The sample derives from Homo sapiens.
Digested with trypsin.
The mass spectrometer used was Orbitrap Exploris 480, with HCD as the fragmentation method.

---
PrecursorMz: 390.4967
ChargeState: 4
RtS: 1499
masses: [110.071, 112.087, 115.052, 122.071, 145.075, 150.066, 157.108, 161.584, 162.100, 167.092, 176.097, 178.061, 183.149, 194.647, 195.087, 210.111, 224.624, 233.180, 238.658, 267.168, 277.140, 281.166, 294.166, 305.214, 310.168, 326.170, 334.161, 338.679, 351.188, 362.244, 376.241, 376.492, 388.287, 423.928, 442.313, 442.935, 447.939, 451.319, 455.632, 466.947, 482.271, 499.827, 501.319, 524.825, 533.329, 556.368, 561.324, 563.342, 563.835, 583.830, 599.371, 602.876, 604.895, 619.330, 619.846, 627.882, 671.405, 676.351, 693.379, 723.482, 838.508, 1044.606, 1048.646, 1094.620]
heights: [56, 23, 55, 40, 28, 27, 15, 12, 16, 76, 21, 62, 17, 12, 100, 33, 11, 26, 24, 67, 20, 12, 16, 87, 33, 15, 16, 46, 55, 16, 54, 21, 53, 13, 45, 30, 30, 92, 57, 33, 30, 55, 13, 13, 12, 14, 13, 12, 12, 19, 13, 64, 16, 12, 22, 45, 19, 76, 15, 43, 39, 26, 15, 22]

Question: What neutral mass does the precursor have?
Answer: The neutral mass is 1557.958 Da, from (m/z − 1.00728) × 4.

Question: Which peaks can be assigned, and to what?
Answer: {"195.09": "b2", "451.32": "y1", "305.21": "intact tag", "676.35": "b6", "167.09": "a2", "455.63": "y6^3+", "110.07": "Imm-H", "351.19": "b3", "499.83": "y3^2+", "376.24": "y7^4+", "338.68": "b6^2+", "442.31": "y2^2+", "482.27": "internal RPLD", "112.09": "Imm-R-17", "376.49": "y7^4+ 13C", "176.10": "b3^2+", "604.90": "y5^2+", "334.16": "b3-17", "326.17": "internal PLD", "556.37": "y4^2+", "561.32": "b5", "501.32": "y7^3+", "533.33": "a5", "281.17": "b5^2+", "224.62": "b4^2+"}

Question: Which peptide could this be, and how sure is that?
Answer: GHRPLDK(+304.21)K(+304.21)
Estimated confidence: very strong, 99%